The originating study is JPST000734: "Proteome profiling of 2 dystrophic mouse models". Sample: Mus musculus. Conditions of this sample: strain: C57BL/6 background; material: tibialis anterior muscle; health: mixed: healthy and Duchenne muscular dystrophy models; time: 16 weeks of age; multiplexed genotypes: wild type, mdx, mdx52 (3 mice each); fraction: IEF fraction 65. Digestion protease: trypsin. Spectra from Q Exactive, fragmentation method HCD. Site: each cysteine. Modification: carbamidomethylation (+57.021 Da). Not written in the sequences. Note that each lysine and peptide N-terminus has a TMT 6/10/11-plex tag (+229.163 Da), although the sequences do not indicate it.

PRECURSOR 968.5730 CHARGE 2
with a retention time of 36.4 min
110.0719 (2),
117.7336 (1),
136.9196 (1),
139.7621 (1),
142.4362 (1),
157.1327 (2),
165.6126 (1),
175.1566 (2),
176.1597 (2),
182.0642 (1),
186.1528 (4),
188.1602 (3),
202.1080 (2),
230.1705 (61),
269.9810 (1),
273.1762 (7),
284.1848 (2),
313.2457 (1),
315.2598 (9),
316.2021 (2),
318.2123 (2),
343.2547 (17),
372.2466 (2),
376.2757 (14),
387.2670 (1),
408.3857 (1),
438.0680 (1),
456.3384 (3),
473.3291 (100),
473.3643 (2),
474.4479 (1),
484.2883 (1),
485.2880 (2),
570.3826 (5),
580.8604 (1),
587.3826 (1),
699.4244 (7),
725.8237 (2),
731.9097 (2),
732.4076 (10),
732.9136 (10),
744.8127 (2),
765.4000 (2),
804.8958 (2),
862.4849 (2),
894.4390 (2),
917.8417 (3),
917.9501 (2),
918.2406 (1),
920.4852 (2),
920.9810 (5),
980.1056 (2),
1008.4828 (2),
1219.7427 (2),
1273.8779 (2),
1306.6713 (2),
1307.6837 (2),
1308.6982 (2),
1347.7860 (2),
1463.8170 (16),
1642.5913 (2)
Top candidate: LINEYKEDPK
ID confidence: 99%
PTMs: only the fixed ones; Elemental formula: C80[13C]12H149N16[15N]3O25; Precursor error: +1.5 ppm; Matched intensity: 74%; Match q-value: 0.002; Residues the ladder does not order: E7-D8
Peak labels: 473.33: y2+, 230.17: tag ion, 343.25: b1+, 1463.82: b8+, 376.28: y1+, 732.91: b8++ iso1, 732.41: b8++, 315.26: a1+, 699.42: b4+, 570.38: b3+, 456.34: b2+, 765.40: YKED internal, 1219.74: b6+, 862.48: b5+